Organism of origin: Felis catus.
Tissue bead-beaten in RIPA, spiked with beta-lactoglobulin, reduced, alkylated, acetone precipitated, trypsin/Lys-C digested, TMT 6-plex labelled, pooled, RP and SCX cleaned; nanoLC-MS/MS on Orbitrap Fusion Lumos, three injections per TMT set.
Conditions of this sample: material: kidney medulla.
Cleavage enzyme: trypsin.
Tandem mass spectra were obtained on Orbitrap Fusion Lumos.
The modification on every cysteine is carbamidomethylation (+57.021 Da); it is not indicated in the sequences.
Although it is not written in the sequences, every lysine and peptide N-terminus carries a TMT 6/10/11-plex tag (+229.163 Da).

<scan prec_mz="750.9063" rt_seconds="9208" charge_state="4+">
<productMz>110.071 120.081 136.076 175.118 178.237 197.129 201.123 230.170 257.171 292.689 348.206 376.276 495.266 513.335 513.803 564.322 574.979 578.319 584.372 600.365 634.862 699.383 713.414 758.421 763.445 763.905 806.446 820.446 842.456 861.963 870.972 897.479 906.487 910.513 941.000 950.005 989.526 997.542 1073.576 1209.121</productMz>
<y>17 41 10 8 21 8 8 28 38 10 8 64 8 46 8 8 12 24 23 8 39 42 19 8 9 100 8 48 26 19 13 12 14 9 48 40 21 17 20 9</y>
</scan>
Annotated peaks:
| m/z | ion |
|---|---|
| 763.905 | b11++ |
| 376.276 | y1 |
| 941.000 | b15-H2O++ |
| 820.446 | b12++ |
| 513.335 | y2 |
| 699.383 | b10++ |
| 120.081 | Imm-F |
| 950.005 | b15++ |
| 634.862 | b9++ |
| 257.171 | y2++ |
| 230.170 | whole tag |
| 842.456 | y5 |
| 578.319 | b8++ |
| 584.372 | y3 |
| 989.526 | y6 |
| 861.963 | b13-H2O++ |
| 713.414 | y4 |
| 997.542 | b16-H2O++ |
| 110.071 | Imm-H |
| 906.487 | b14++ |
| 870.972 | b13++ |
| 897.479 | b14-H2O++ |
| 292.689 | y3++ |
| 1209.121 | b19++ |
| 201.123 | internal SL |
| 495.266 | y6++ |
| 600.365 | b3 |
| 513.803 | b7++ |
| 348.206 | y4-H2O++ |
Rank 1: VRDQLGQELEELTASLFEEAHK (99%)
Molecular formula: C126[13C]8H216N32[15N]2O43 | Backbone bonds with an ion: 16 of 21 | Protein: GDP/GTP exchange factor Sec2 N-terminal domain-containing protein (RAB3IP, A0ABI7WZR5) | Protein's organism: Felis catus | Order not shown by the fragments: V1-D3, Q4-Q7